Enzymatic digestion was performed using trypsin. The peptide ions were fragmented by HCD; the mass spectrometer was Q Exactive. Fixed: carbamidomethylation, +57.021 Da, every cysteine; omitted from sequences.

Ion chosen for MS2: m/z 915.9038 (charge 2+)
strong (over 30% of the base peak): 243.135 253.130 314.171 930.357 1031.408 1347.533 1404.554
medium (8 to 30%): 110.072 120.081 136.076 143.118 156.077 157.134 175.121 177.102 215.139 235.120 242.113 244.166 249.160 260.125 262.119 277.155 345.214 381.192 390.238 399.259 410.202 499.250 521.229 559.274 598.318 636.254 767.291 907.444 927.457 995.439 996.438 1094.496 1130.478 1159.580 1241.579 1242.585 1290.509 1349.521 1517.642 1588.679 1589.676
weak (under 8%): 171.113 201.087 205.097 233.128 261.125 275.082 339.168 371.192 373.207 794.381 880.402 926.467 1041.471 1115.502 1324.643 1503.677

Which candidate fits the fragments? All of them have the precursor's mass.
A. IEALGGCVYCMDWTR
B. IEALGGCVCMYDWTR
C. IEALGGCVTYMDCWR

Candidate C: IEALGGCVTYMDCWR. b and y ions matched to peaks: 10 for A, 10 for B and 14 for C.

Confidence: confident
Labelled peaks: 136.076 -> imm Y, 143.118 -> int. LG-CO, 171.113 -> int. LG, 175.121 -> y1, 201.087 -> int. EA, 215.139 -> a2, 243.135 -> b2, 275.082 -> int. GGC, 314.171 -> b3, 371.192 -> int. EALG, 521.229 -> y3, 636.254 -> y4, 767.291 -> y5, 930.357 -> y6, 1031.408 -> y7, 1130.478 -> y8, 1290.509 -> y9, 1347.533 -> y10, 1404.554 -> y11, 1517.642 -> y12, 1588.679 -> y13, 1589.676 -> y13 M+1